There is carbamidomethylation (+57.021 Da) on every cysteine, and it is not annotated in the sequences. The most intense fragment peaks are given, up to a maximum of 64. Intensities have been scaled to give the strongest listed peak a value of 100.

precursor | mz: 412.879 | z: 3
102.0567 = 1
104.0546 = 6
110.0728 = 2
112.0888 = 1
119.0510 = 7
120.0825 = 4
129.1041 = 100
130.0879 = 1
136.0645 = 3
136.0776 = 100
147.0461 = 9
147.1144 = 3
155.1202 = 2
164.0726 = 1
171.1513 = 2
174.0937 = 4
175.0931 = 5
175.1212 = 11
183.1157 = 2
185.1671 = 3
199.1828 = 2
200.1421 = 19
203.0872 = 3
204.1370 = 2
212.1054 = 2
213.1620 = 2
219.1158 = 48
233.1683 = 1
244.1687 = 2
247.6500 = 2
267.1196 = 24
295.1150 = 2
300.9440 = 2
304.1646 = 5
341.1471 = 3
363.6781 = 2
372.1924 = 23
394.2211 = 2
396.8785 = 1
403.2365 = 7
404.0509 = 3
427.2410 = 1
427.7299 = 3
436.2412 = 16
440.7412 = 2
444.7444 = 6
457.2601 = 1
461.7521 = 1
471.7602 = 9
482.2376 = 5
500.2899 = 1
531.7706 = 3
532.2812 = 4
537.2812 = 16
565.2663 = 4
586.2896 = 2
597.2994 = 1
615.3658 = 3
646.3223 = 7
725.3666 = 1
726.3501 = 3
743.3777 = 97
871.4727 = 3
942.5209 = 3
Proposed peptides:
1) YMAKPNEVER [very strong]
Modified residues: none
Theoretical neutral mass: 1235.5969 Da
Share of listed intensity explained: 61%
Backbone bonds with an ion: 9 of 9
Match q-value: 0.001
From protein: Large ribosomal subunit protein uL13 (rplM, A0AAW9JRP5)
Residues: 5-14
Termini: one end was not made by the enzyme
Assignments: 102.0567 = immonium E, 104.0546 = immonium M, 112.0888 = immonium R-NH3, 136.0776 = immonium Y, 175.0931 = internal MA-CO, 175.1212 = y1, 200.1421 = internal AK, 203.0872 = internal MA, 212.1054 = internal PN, 267.1196 = a2, 295.1150 = b2, 304.1646 = y2, 341.1471 = internal PNE, 363.6781 = y6-NH3^2, 372.1924 = y6^2, 403.2365 = y3, 427.7299 = y7-NH3^2, 436.2412 = y7^2, 471.7602 = y8^2, 532.2812 = y4, 537.2812 = y9^2, 646.3223 = y5, 725.3666 = y6-H2O, 726.3501 = y6-NH3, 743.3777 = y6, 871.4727 = y7, 942.5209 = y8

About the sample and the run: The sample: material: bacterial cells; medium: meat simulation medium; time: exponential growth phase. The proteins were cleaved with trypsin. Peptides were fragmented with HCD and the spectra were recorded on Q Exactive HF-X.